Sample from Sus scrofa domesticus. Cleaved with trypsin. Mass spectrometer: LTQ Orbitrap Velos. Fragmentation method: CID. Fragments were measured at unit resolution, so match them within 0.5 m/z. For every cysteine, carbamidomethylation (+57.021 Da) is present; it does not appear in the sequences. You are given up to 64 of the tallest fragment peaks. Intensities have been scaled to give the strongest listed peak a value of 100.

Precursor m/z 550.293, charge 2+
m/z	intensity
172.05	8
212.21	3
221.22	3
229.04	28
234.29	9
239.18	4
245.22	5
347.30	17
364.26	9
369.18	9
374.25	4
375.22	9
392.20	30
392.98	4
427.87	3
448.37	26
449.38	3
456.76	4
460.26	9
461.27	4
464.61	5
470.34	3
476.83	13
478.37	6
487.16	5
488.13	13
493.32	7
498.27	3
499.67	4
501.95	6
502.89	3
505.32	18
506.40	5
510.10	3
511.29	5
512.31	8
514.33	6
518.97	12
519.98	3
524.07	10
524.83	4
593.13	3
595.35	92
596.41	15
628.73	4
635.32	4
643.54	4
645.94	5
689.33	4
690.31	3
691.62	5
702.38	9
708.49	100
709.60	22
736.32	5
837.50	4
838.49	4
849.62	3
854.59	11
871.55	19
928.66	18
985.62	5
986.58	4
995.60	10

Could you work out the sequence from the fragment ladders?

The neutral mass is 1098.571 Da for the 2+ precursor at m/z 550.293.

The y ions, taken from the C-terminus, build up from water plus a proton (19.018):
y2 234.29: +215.27 = a gap that could be K/Q + S, or N + T
y3 347.30: +113.01 = L/I
y4 448.37: +101.07 = T
y5 595.35: +146.98 = F
y6 708.49: +113.14 = L/I
y7 871.55: +163.06 = Y
y8 928.66: +57.11 = G
y9 985.62: +56.96 = G
Gap between the last y ion and the whole peptide (MH+): 113.96 = N

Beginning at a proton (1.007), read the b ions from the N-terminus:
b2 172.05: +171.04 = a gap that could be G + N
b3 229.04: +56.99 = G
b4 392.20: +163.16 = Y
b5 505.32: +113.12 = L/I

Together the steps give NGGYLFTL[215.27 Da], with each open stretch written as its mass. Each L may be isoleucine.

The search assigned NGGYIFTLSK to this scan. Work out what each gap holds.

215.27 = SK (calculated 215.127)
Calculated mass 1098.571 Da; observed 1098.571 Da.

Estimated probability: 0.99
Matched peaks: 708.49 y6, 595.35 y5, 392.20 b4, 229.04 b3, 448.37 y4, 709.60 y6 iso1, 871.55 y7, 928.66 y8, 505.32 b5, 347.30 y3, 596.41 y5 iso1, 854.59 y7-NH3, 364.26 a4, 375.22 b4-NH3, 234.29 y2, 172.05 b2, 493.32 y9²⁺, 506.40 b5 iso1, 736.32 b7-NH3, 985.62 y9, 635.32 b6-NH3, 986.58 y9 iso1, 374.25 b4-H2O, 449.38 y4 iso1, 212.21 b3-NH3